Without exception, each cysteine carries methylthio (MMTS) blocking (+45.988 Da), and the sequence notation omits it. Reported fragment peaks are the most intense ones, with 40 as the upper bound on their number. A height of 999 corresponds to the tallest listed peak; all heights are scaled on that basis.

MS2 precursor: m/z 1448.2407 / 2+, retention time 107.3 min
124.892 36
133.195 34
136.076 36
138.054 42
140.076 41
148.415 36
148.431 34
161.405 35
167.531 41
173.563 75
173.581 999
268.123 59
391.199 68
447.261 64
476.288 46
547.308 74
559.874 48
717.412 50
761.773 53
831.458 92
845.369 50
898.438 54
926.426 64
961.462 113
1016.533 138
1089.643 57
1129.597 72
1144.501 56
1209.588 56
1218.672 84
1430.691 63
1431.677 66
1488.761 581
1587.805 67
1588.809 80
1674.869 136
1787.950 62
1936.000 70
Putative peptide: GLYGINEDVFLSVPCILGQNGISDVVK (confidence 90%)
Modified residues: only the fixed ones; Calculated mass: 2894.4558 Da; Mass error: +3.8 ppm; Intensity explained: 42%; Bond coverage: 10 of 26; Protein match: L-lactate dehydrogenase A chain (Ldha, P06151); Residues: 279-305; Order taken from the database: G1-G4, I5-V9, P14-L17, G18-Q19, G21-I22, S23-K27
Peaks accounted for:
124.892 36 ?
133.195 34 ?
136.076 36 Imm-Y
138.054 42 ?
140.076 41 ?
148.415 36 ?
148.431 34 ?
161.405 35 ?
167.531 41 ?
173.563 75 ?
173.581 999 ?
268.123 59 ?
391.199 68 b4
447.261 64 int. LYGI
476.288 46 ?
547.308 74 y5
559.874 48 ?
717.412 50 y7
761.773 53 ?
831.458 92 y8
845.369 50 b8-17
898.438 54 ?
926.426 64 ?
961.462 113 b9
1016.533 138 y10
1089.643 57 ?
1129.597 72 ?
1144.501 56 ?
1209.588 56 ?
1218.672 84 ?
1430.691 63 ?
1431.677 66 ?
1488.761 581 y14
1587.805 67 y15
1588.809 80 y15 isotope
1674.869 136 y16
1787.950 62 y17
1936.000 70 ?

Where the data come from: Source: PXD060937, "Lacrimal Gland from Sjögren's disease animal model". The sample comes from Mus musculus. Recorded for this sample: material: lacrimal gland; strain: NOR/LtJ (NOD-derived); health: Sjögren's disease model (dry eye); time: 38 weeks of age; extract: urea lysate, S-Trap tryptic digest. The peptides come from proteins digested with trypsin. The fragmentation method was HCD, and the measurements were made on Orbitrap Fusion ETD.